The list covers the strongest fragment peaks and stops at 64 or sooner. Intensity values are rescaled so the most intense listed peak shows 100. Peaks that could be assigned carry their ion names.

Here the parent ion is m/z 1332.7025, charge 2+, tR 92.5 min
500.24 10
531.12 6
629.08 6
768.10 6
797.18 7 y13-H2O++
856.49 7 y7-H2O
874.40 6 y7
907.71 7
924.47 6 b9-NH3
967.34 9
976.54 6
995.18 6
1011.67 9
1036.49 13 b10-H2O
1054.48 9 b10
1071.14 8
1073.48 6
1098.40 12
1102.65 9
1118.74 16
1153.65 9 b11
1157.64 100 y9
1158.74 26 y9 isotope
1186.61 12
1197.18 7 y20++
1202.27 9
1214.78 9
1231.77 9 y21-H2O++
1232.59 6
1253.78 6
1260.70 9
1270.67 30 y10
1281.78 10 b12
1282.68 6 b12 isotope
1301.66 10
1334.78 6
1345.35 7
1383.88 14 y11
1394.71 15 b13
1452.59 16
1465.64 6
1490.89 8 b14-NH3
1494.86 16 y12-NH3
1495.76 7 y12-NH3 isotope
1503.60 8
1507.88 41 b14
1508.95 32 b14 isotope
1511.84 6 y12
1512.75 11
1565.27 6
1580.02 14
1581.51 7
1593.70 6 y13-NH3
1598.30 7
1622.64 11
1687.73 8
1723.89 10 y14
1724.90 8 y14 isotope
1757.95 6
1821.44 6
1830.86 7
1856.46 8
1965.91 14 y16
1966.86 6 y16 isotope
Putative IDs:
1. SPSQADINKIVQILPWEQNEQVK (prob. 0.90)
Chemical formula: C118H190N32O38
Calculated monoisotopic mass: 2663.3919 Da
Share of listed intensity explained: 58%
Bond coverage: 9 of 22
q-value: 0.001
Protein: Apolipoprotein B-100 (APOB, P04114)
Observed mass: 2663.390 Da
Residues the ladder does not order: S1-S3, Q4-I7, N8-K9, P15-W16, E17-K23

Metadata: Derived from Homo sapiens. Cleaved with trypsin. Instrument: LTQ Orbitrap Elite (fragmentation by CID). Fragment tolerance: 0.5 m/z.